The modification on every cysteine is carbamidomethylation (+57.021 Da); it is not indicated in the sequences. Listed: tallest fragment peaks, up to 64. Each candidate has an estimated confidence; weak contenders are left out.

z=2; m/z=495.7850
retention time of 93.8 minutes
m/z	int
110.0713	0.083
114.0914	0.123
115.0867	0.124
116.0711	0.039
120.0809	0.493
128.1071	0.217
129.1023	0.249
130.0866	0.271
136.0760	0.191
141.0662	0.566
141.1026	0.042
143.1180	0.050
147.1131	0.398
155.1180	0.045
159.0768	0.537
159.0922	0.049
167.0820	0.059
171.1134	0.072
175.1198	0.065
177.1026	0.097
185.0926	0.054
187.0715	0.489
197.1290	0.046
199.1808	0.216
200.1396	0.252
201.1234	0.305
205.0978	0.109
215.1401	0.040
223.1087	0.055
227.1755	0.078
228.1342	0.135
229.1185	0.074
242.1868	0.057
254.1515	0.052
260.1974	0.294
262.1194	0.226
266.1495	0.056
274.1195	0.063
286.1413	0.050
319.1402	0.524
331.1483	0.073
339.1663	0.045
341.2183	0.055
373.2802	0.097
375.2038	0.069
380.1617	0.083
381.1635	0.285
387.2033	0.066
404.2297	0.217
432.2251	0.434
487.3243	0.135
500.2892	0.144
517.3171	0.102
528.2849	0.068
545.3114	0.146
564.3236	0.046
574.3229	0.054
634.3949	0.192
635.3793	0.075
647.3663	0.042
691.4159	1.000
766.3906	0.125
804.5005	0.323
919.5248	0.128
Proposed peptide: ADLGFNILK - 99%
PTMs: none; Precursor error: +0.9 ppm; Intensity explained: 68%; Bond coverage: 8 of 8; Protein: Kinesin motor domain-containing protein (A0A8R1WJQ9); Position in protein: 862-870; Measured neutral mass: 989.555 Da; Residues the ladder does not order: none
Annotation: 691.4159: y(6), 159.0768: a(2), 319.1402: internal GFN, 120.0809: imm F, 187.0715: b(2), 432.2251: internal LGFN, 147.1131: y(1), 804.5005: y(7), 201.1234: internal DL-CO, 260.1974: y(2), 130.0866: y(1)-NH3, 200.1396: internal NI-CO, 129.1023: y(1)-H2O, 262.1194: internal FN, 199.1808: internal IL-CO, 634.3949: y(5), 228.1342: internal NI, 487.3243: y(4), 919.5248: y(8), 205.0978: internal GF, 373.2802: y(3), 177.1026: internal GF-CO, 227.1755: internal IL, 229.1185: internal DL, 171.1134: internal LG, 375.2038: internal FNI, 242.1868: y(2)-H2O, 341.2183: internal NIL, 143.1180: internal LG-CO, 286.1413: internal DLG, 339.1663: b(4)-H2O

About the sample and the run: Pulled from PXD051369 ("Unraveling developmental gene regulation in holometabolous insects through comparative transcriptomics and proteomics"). The analysed material came from Bombyx mori. Sample details: material: whole animal; time: egg, freshly laid (white); stage: egg. Digestion protease: trypsin. The fragmentation method was HCD, and the measurements were made on Orbitrap Exploris 480.